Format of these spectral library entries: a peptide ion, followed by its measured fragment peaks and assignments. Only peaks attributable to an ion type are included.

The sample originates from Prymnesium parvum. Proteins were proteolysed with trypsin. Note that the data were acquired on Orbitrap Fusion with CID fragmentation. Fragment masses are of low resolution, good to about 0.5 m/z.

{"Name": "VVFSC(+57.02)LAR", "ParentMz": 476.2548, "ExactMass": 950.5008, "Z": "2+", "x": [171.17,199.16,346.27,377.15,433.23,467.27,519.31,593.35,606.32,753.45,754.37,777.42,852.53], "abundance": [23,31,5,20,4,24,5,5,14,100,5,4,4], "ion": ["a2","b2","b3","y6++","b4","precursor-H2O++","y4","b5","y5","y6","y6 iso1","b7","y7"]}
Match confidence: 0.99

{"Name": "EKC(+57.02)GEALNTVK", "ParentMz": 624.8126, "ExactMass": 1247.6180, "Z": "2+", "x": [240.23,246.16,347.20,418.18,461.31,604.28,615.79,645.36,831.46,832.44,991.53,992.56], "abundance": [9,4,3,5,6,3,100,8,7,3,26,9], "ion": ["b2-H2O","y2","y3","b3","y4","b5","precursor-H2O++","y6","y8","y8 iso1","y9","y9 iso1"]}
Match confidence: 0.99